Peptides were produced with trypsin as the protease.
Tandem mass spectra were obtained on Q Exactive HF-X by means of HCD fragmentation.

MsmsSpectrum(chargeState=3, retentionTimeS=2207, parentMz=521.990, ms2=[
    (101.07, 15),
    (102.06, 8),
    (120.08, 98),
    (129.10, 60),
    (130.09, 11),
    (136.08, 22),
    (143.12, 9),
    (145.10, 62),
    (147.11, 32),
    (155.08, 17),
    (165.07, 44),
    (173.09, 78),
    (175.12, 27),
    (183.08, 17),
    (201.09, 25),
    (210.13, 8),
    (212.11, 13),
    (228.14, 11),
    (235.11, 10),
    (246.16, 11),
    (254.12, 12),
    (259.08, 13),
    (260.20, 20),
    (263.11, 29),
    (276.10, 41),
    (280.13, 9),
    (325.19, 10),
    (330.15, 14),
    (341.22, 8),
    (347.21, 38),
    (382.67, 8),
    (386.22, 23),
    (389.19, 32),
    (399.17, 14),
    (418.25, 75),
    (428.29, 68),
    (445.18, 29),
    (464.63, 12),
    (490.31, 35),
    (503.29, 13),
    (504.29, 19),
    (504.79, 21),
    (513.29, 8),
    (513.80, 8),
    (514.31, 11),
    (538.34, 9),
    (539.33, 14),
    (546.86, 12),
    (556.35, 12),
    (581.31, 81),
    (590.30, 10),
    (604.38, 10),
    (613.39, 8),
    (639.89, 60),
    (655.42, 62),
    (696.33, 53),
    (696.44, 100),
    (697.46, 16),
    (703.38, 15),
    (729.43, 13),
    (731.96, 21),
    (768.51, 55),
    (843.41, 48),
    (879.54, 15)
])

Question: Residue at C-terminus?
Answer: R, that is, arginine.

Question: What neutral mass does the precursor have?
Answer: (m/z − 1.00728) × 3 = 1562.948 Da.

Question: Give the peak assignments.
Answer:
m/z 696.44: y12++
m/z 173.09: b2
m/z 145.10: a2
m/z 639.89: y11++
m/z 175.12: y1
m/z 386.22: y3
m/z 731.96: y13++
m/z 155.08: b2-H2O
m/z 546.86: y9++
m/z 464.63: y12+++
m/z 514.31: y4
m/z 604.38: y10++
m/z 538.34: y9-NH3++
m/z 613.39: y5

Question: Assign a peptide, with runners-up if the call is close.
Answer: TALADRPLLVKPNR (secure)
Probably co-isolated: M(+15.99)QIVQPALK, 2+, precursor 522.31. Ions: y1 147.11, y2 260.20, b2 276.10, b3 389.19, y4 428.29, y5 556.35, y6 655.42, y7 768.51